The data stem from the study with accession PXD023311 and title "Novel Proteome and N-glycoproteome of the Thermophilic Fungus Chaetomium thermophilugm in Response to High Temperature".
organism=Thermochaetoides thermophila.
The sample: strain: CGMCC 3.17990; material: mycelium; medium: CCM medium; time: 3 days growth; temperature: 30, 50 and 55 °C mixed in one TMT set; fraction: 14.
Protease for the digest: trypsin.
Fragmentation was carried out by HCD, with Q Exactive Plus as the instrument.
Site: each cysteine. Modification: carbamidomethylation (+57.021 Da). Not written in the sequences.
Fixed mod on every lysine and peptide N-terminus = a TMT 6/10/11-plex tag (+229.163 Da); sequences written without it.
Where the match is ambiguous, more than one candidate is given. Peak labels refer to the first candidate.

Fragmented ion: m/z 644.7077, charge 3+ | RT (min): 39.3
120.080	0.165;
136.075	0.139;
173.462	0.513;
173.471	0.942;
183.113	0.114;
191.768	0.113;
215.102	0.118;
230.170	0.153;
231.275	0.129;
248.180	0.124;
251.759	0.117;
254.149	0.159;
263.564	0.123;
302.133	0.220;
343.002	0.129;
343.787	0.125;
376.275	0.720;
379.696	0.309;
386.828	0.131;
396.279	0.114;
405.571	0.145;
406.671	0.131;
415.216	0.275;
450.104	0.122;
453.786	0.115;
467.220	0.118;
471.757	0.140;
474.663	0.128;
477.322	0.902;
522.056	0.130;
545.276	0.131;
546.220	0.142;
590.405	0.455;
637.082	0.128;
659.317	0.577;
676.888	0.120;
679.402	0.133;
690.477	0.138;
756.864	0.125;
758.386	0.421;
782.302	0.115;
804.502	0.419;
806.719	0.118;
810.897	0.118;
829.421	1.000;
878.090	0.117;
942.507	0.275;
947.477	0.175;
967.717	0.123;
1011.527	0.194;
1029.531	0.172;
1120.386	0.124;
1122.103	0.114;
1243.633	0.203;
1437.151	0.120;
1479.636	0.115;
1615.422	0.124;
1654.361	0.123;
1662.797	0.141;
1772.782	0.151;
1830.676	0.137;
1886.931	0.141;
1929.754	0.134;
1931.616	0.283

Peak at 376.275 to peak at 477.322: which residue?
The gap amounts to 101.047; the matching residue is threonine (T) at residue mass 101.048.

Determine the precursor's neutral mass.
First m/z − 1.00728, then × 3: 1931.101 Da.

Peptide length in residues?
Peptide length = 14 residues.

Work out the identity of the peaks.
230.170 is tag ion; 302.133 is internal-SVD; 376.275 is y1; 415.216 is internal-ISVD; 477.322 is y2; 545.276 is b3; 590.405 is y3; 659.317 is b4; 758.386 is b5; 804.502 is y5; 829.421 is b6; 942.507 is b7; 1011.527 is b8-18; 1029.531 is b8; 1243.633 is b10

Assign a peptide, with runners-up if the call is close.
  EADNVAISVDVLTK: 99%

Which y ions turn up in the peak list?
y1, y2, y3 and y5.

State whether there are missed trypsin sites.
It has none.

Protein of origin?
Putative curved DNA-binding protein (CTHT_0023380, G0S4S7, Chaetomium thermophilum), residues 7 to 20.

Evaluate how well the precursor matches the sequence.
Error +1.6 ppm vs. calculated m/z 644.7066.